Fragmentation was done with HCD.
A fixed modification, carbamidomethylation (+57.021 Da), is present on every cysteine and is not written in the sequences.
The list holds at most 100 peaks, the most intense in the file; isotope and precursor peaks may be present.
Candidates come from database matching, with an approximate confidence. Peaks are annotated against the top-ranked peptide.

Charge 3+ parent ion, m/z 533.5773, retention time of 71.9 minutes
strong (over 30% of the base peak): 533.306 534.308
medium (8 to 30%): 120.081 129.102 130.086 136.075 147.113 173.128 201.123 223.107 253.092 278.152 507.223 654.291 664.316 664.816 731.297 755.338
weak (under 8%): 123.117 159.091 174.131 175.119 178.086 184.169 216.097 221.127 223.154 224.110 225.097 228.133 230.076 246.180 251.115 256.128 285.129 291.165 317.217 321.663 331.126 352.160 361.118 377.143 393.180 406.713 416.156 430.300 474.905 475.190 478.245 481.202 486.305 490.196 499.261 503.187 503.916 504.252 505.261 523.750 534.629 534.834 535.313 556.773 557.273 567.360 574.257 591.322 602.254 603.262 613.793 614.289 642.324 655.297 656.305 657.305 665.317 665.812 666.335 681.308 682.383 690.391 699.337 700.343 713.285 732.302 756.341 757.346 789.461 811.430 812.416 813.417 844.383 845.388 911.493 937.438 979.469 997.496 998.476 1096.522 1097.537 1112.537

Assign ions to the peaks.
immonium F 120.081, y1-H2O 129.102, y1-NH3 130.086, immonium Y 136.075, y1 147.113, a2 223.107, a2+i 224.110, int DH-CO 225.097, int ND 230.076, int DH 253.092, y2 278.152, int DHV 352.160, int NDM 361.118, int FND 377.143, y3 393.180, int YDH 416.156, a4 475.190, int DHVE 481.202, y4-NH3 490.196, b4 503.187, y4 507.223, a5 574.257, b5 602.254, b5+i 603.262, y5 654.291, y5+i 655.297, y5+2i 656.305, y5+3i 657.305, b6-H2O 713.285, b6 731.297, b6+i 732.302, y6 755.338, y6+i 756.341, y6+2i 757.346, b7 844.383, b7+i 845.388, y9 1096.522

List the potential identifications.
SYDHVELTFNDMK - 99%

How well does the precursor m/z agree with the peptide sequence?
The theoretical m/z is 533.5767, which gives an error of +1.1 ppm.

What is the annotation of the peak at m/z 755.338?
The signal at m/z 755.338 is annotated y6: the last 6 residues (TFNDMK), charge 1+.